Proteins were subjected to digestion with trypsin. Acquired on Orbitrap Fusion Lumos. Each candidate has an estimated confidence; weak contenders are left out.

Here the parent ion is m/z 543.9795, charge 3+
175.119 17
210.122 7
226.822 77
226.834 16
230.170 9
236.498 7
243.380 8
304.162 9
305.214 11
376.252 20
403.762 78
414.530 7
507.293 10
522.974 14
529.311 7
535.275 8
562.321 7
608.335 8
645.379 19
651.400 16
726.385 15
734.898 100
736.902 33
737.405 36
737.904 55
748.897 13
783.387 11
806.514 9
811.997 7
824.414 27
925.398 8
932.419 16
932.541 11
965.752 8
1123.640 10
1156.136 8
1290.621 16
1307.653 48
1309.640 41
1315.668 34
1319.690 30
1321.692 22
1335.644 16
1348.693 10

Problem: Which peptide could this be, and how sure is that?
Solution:
* (+304.21)-AMTTDAQK(+304.21)R [very strong]

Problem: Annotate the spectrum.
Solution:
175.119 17 y1
210.122 7 unassigned
226.822 77 unassigned
226.834 16 unassigned
230.170 9 unassigned
236.498 7 unassigned
243.380 8 unassigned
304.162 9 unassigned
305.214 11 whole tag
376.252 20 b1
403.762 78 y4++
414.530 7 unassigned
507.293 10 b2
522.974 14 unassigned
529.311 7 unassigned
535.275 8 unassigned
562.321 7 y7++
608.335 8 b3
645.379 19 unassigned
651.400 16 unassigned
726.385 15 unassigned
734.898 100 unassigned
736.902 33 unassigned
737.405 36 unassigned
737.904 55 unassigned
748.897 13 unassigned
783.387 11 unassigned
806.514 9 y4
811.997 7 unassigned
824.414 27 b5
925.398 8 unassigned
932.419 16 unassigned
932.541 11 unassigned
965.752 8 unassigned
1123.640 10 y7
1156.136 8 unassigned
1290.621 16 unassigned
1307.653 48 unassigned
1309.640 41 unassigned
1315.668 34 unassigned
1319.690 30 unassigned
1321.692 22 unassigned
1335.644 16 unassigned
1348.693 10 unassigned